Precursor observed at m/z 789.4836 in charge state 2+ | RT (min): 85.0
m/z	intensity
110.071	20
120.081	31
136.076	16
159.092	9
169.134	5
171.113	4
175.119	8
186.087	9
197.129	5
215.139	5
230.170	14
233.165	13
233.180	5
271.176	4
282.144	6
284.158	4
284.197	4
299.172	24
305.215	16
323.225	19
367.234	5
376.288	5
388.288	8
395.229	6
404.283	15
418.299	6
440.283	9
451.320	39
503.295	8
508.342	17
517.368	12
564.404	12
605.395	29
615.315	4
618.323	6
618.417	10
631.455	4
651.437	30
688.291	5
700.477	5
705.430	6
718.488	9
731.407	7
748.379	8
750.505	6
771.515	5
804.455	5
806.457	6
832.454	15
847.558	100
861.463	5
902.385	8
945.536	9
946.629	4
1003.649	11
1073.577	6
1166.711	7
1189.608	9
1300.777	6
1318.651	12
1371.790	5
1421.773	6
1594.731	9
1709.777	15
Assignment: QGLLYGVPVSLK[TMTpro] (99%)
PTMs: a TMTpro tag on K12; Intensity explained: 42%; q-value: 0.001; Source protein: Fatty-acid amide hydrolase 1 (Faah, P97612); Residues: 131-142; Organism: Rattus norvegicus; Order not shown by the fragments: Q1-G2
Annotated peaks:
imm(Y)	136.076
b2	186.087
a3	271.176
b3-NH3	282.144
int. PVS	284.158
int. GLL	284.197
b3	299.172
cleaved tag	305.215
b4-NH3	395.229
y1	451.320
y2	564.404
b6-NH3	615.315
y3	651.437
b7	731.407
y4	750.505
y5	847.558
y6	946.629
y7	1003.649
y8	1166.711

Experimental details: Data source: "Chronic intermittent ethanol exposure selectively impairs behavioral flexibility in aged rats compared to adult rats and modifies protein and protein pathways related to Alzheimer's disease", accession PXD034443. Sample: Rattus norvegicus. Experimental condition: material: hippocampus; time: young adult (8 weeks old at start); tmt mix: ethanol gavage and water gavage rats; fraction: 12. Proteins were digested with trypsin. Instrument = Q Exactive HF.